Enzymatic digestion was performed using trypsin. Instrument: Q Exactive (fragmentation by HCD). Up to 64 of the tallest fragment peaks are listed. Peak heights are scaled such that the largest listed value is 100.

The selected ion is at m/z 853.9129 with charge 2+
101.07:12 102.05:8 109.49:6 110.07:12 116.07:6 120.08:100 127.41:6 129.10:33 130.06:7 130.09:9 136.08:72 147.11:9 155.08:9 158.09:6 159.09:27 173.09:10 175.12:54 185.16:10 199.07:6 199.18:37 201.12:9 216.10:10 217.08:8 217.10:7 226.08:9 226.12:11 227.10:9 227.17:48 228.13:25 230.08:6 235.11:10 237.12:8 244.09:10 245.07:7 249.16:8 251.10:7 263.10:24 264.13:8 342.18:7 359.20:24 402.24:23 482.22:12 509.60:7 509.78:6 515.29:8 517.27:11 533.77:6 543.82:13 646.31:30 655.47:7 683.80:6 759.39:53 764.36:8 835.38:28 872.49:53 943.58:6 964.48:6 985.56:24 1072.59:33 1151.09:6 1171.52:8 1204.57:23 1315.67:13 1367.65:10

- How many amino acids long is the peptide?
  Its length is 14 residues.

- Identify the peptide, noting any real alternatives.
  FDENESLLLEDNIR (confidence 99%)

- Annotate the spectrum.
  102.05 [E immonium] | 120.08 [F immonium] | 158.09 [y1-NH3] | 175.12 [y1] | 235.11 [a2] | 263.10 [b2] | 402.24 [y3] | 517.27 [y4] | 646.31 [y5] | 759.39 [y6] | 872.49 [y7] | 985.56 [y8] | 1072.59 [y9] | 1315.67 [y11]

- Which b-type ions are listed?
  b2.